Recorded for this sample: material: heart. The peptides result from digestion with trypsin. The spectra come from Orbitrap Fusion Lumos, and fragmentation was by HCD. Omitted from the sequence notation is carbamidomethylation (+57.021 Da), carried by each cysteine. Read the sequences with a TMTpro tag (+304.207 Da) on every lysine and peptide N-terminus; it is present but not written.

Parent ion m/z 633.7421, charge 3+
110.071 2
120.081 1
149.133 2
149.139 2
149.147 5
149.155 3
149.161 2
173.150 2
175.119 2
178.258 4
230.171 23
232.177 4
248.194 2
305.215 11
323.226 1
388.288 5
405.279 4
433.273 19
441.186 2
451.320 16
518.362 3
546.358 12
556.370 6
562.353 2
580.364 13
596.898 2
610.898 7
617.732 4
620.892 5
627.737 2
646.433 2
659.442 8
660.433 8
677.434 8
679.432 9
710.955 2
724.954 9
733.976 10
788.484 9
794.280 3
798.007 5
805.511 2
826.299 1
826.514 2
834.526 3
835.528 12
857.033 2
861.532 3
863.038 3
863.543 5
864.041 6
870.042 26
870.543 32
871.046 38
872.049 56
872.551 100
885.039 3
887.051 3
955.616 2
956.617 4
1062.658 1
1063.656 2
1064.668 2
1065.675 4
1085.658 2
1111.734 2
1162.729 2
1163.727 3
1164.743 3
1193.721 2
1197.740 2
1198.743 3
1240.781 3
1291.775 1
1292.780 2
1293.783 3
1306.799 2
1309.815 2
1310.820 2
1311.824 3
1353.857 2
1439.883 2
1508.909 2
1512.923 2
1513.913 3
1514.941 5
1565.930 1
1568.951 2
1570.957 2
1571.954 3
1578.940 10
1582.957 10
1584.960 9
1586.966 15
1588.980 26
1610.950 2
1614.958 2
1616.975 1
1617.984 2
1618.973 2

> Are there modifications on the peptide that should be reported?
No, there is none to report.

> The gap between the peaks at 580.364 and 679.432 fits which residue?
The peaks are 99.068 apart, matching valine (V) with residue mass 99.068.

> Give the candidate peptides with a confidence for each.
QILEKVEK, probability 98%

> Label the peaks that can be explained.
[(305.215, "cleaved tag"), (405.279, "a(1)"), (433.273, "b(1)"), (451.320, "y(1)"), (518.362, "a(2)"), (546.358, "b(2)"), (556.370, "y(4)^2"), (562.353, "y(2)-H2O"), (580.364, "y(2)"), (610.898, "b(5)^2"), (620.892, "y(5)^2"), (627.737, "precursor-H2O^3"), (659.442, "b(3)"), (660.433, "b(6)^2"), (677.434, "y(6)^2"), (679.432, "y(3)"), (724.954, "b(7)^2"), (733.976, "y(7)^2"), (788.484, "b(4)"), (1111.734, "y(4)"), (1240.781, "y(5)"), (1353.857, "y(6)")]

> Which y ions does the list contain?
y1, y2, y3, y4, y5, y6 and y7.